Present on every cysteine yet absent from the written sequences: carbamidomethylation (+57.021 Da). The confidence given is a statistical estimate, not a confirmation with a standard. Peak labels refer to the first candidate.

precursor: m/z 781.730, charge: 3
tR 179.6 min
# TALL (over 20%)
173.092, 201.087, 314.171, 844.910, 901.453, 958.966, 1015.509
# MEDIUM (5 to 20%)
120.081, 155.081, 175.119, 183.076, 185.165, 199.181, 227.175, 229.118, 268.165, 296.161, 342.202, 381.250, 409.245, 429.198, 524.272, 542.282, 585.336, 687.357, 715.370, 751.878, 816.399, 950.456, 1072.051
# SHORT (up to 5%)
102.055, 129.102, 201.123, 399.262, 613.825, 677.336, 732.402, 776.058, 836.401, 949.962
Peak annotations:
102.055: a1
120.081: immonium F
173.092: a2
175.119: y1
183.076: b2-H2O
199.181: int(LI-CO)
201.087: b2
201.123: int(ID-CO)
227.175: int(LI)
229.118: int(ID)
296.161: b3-H2O
314.171: b3
342.202: int(LID)
409.245: b4-H2O
429.198: int(LGEE)
524.272: b5-H2O
542.282: b5
585.336: y5
613.825: y11^2
687.357: y12^2
732.402: y6
751.878: y13^2
776.058: precursor-NH3^3
816.399: y14^2
836.401: y15-NH3^2
844.910: y15^2
901.453: y16^2
949.962: y17-H2O^2
950.456: y17-NH3^2
958.966: y17^2
1015.509: y18^2
1072.051: y19^2
Assignment: EALIDLGEEFSGRGHFPLAER
Probability: 99%
Chemical formula: C104H159N29O33
Backbone bonds with an ion: 12 of 20
Source protein: Cytochrome P450 2C19 (CYP2C19, P33261)
Location: 85-105
Species: Homo sapiens
Neutral mass: 2342.168 Da
Stretches of unproven order: E1-A2, S11-H15, P17-E20

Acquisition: Sample origin: Homo sapiens. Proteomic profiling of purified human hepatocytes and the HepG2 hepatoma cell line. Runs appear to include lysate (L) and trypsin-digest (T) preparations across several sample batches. Experimental condition: method: Q Exactive, LC-MS/MS. The protease here was trypsin. MS2 fragmentation method: HCD.